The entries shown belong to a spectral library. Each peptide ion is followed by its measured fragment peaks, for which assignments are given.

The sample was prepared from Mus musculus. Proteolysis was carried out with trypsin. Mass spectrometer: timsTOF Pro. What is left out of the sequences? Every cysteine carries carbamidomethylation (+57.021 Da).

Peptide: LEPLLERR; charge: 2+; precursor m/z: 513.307
243.136 ... 1 (b2); 281.072 ... 1; 324.227 ... 1 (int. PLL); 331.219 ... 3 (y2); 343.719 ... 2 (y5++)
393.250 ... 1; 425.265 ... 2; 443.237 ... 3 (y3-NH3); 453.270 ... 2 (b4); 457.267 ... 2
460.261 ... 2 (y3); 531.326 ... 2; 538.294 ... 1; 548.314 ... 2; 556.319 ... 9 (y4-NH3)
566.359 ... 1 (b5); 569.277 ... 2; 573.347 ... 4 (y4); 584.348 ... 1; 609.372 ... 4 (int. PLLER)
623.293 ... 1; 626.290 ... 1; 626.398 ... 2; 627.379 ... 6; 640.312 ... 5
645.369 ... 7; 669.402 ... 9 (y5-NH3); 686.424 ... 3 (y5); 687.438 ... 1; 690.282 ... 1
695.403 ... 1 (b6); 707.344 ... 1; 723.450 ... 1; 733.364 ... 1; 738.403 ... 2
742.461 ... 2; 746.422 ... 2; 748.358 ... 1; 749.404 ... 1; 753.392 ... 5
766.454 ... 17 (y6-NH3); 783.480 ... 58 (y6); 803.361 ... 1; 851.497 ... 4 (b7); 869.507 ... 4
894.499 ... 5; 896.501 ... 2; 907.520 ... 5; 912.519 ... 7 (y7); 1008.478 ... 3
1025.607 ... 100 (precursor); 1026.085 ... 2; 1027.472 ... 2; 1029.492 ... 7; 1163.640 ... 1
1225.158 ... 2; 1234.111 ... 3; 1234.616 ... 6
Est. probability: 99%

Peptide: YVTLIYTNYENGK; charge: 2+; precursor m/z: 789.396
235.147 ... 9 (a2); 263.139 ... 12 (b2); 296.196 ... 2; 318.178 ... 4 (y3); 328.220 ... 6
340.149 ... 2; 346.176 ... 15 (b3-H2O); 364.188 ... 19 (b3); 427.275 ... 2; 429.211 ... 2 (y4-H2O)
431.269 ... 5; 433.245 ... 5; 441.203 ... 2; 446.247 ... 2; 447.226 ... 5 (y4)
449.270 ... 10; 454.223 ... 2; 459.260 ... 18 (b4-H2O); 471.236 ... 2; 475.197 ... 2
477.269 ... 24 (b4); 491.287 ... 11 (int. TLIY); 499.246 ... 2; 509.224 ... 3; 514.222 ... 1
524.284 ... 2; 535.234 ... 2; 538.260 ... 2; 545.333 ... 5; 551.258 ... 2 (y9++)
558.269 ... 2; 562.359 ... 9 (a5); 572.346 ... 4 (b5-H2O); 574.281 ... 2; 578.283 ... 2
590.353 ... 17 (b5); 610.282 ... 13 (y5); 617.302 ... 4; 622.303 ... 3; 636.336 ... 3
640.345 ... 3; 649.321 ... 3 (y11-H2O++); 651.285 ... 2; 654.332 ... 4; 665.813 ... 2
666.321 ... 6; 671.273 ... 3; 674.370 ... 5; 689.349 ... 3; 706.342 ... 2
708.345 ... 2; 711.302 ... 2; 723.342 ... 3; 724.324 ... 19 (y6); 741.355 ... 3
751.398 ... 2; 753.405 ... 4 (b6); 759.848 ... 5; 771.392 ... 2; 783.391 ... 2
807.353 ... 4 (y7-H2O); 825.372 ... 48 (y7); 836.443 ... 2 (b7-H2O); 842.380 ... 2; 854.468 ... 3 (b7)
860.374 ... 2; 866.394 ... 2; 889.429 ... 3; 898.383 ... 2; 913.468 ... 2
921.384 ... 1; 931.489 ... 1; 954.410 ... 2; 970.420 ... 2 (y8-H2O); 971.424 ... 7 (y8-NH3)
973.432 ... 3; 988.437 ... 100 (y8); 992.468 ... 2; 994.444 ... 2; 1063.553 ... 2
1066.518 ... 2; 1085.502 ... 2; 1101.522 ... 57 (y9); 1107.530 ... 2; 1137.597 ... 2
1214.608 ... 10 (y10); 1217.569 ... 3; 1249.568 ... 5; 1253.634 ... 3; 1298.605 ... 4 (y11-NH3)
1315.660 ... 21 (y11); 1413.630 ... 3; 1542.752 ... 25; 1546.739 ... 5; 1559.785 ... 19
1561.817 ... 36; 1575.769 ... 25; 1578.760 ... 44; 1581.772 ... 44; 1583.783 ... 10
Est. probability: 99%